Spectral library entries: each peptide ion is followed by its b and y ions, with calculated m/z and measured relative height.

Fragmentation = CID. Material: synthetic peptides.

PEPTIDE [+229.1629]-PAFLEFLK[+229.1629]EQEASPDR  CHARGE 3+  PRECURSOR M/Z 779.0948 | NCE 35
327.223		38 [b1]
387.199		76 [y3]
398.260		101 [b2]
474.231		76 [y4]
545.268		456 [y5]
644.838		127 [y9(2+)]
658.413		190 [b4]
674.310		76 [y6]
701.380		76 [y10(2+)]
702.936		367 [b8(2+)]
767.458		228 [b9(2+)]
787.455		203 [b5]
802.369		165 [y7]
831.487		279 [b10(2+)]
839.436		127 [y12(2+)]
895.978		1000 [y13(2+)]
931.412		544 [y8]
934.524		101 [b6]
969.512		228 [y14(2+)]
975.043		468 [b13(2+)]
1005.031		127 [y15(2+)]
1023.569		38 [b14(2+)]
1047.608		114 [b7]
1081.083		772 [b15(2+)]
1288.669		38 [y9]
1401.754		38 [y10]
1404.865		13 [b8]

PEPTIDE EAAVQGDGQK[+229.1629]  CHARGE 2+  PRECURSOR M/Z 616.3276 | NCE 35
201.087		50 [b2]
272.124		210 [b3]
367.206		50 [y5(2+)]
371.193		120 [b4]
376.276		470 [y1]
431.235		440 [y6(2+)]
480.769		620 [y7(2+)]
499.251		180 [b5]
504.334		260 [y2]
516.288		300 [y8(2+)]
551.806		90 [y9(2+)]
556.273		230 [b6]
561.356		380 [y3]
671.299		200 [b7]
676.383		200 [y4]
728.321		170 [b8]
733.404		1000 [y5]
856.380		130 [b9]
861.463		480 [y6]
960.531		90 [y7]
1031.568		20 [y8]
1102.605		60 [y9]

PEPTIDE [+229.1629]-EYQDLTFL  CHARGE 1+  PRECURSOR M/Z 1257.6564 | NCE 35
359.213		20 [b1]
522.276		80 [b2]
650.335		130 [b3]
765.362		1000 [b4]
878.446		490 [b5]
979.493		640 [b6]
1126.562		440 [b7]

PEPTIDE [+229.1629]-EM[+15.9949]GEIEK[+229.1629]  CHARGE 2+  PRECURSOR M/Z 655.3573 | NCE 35
359.213		770 [b1]
376.276		1000 [y1]
505.318		490 [y2]
506.248		270 [b2]
563.270		40 [b3]
618.402		710 [y3]
692.312		410 [b4]
747.445		130 [y4]
804.466		590 [y5]
805.396		400 [b5]
934.439		560 [b6]
951.502		340 [y6]

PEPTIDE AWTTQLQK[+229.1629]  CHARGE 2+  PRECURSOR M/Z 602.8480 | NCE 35
258.124		71 [b2]
359.171		143 [b3]
376.276		1000 [y1]
460.219		143 [b4]
474.290		643 [y6(2+)]
504.334		714 [y2]
567.329		214 [y7(2+)]
588.278		428 [b5]
617.418		500 [y3]
701.362		286 [b6]
745.477		357 [y4]
829.420		143 [b7]
846.525		286 [y5]
947.572		143 [y6]

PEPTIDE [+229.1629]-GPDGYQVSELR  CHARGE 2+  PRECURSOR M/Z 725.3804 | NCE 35
287.192		50 [b1]
288.203		110 [y2]
384.244		10 [b2]
499.271		890 [b3]
504.278		20 [y4]
556.293		40 [b4]
582.288		20 [y10(2+)]
603.346		20 [y5]
847.415		80 [b6]
894.468		10 [y7]
946.483		60 [b7]
951.489		1000 [y8]
1033.515		20 [b8]
1066.516		30 [y9]
1162.558		160 [b9]
1163.569		150 [y10]
1275.642		50 [b10]